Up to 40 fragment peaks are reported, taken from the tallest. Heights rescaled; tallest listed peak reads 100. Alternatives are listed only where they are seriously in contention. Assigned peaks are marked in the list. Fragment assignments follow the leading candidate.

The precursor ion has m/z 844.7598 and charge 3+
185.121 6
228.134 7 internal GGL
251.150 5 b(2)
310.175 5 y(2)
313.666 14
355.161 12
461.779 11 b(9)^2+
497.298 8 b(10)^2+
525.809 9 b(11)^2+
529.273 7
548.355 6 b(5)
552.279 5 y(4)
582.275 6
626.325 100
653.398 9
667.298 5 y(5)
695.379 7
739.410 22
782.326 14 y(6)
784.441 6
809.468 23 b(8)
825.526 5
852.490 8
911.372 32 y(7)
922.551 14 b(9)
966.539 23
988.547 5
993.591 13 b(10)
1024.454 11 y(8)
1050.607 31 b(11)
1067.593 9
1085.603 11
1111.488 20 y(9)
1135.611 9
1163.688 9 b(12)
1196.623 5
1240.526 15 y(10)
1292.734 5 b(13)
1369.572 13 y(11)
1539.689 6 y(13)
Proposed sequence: HLLIAFGGLAGLEESIEDDNQYK
P(correct): 99%
Mods: none
Calculated mass: 2531.2544 Da
Mass error: +1.3 ppm
Matched intensity: 50%

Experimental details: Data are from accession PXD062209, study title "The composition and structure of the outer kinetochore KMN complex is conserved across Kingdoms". The sample was taken from Arabidopsis thaliana. Experimental condition: material: cell suspension culture; extract: GSrhino affinity purification, on-bead digest. Protein cleavage by trypsin. Analysis was carried out on Q Exactive.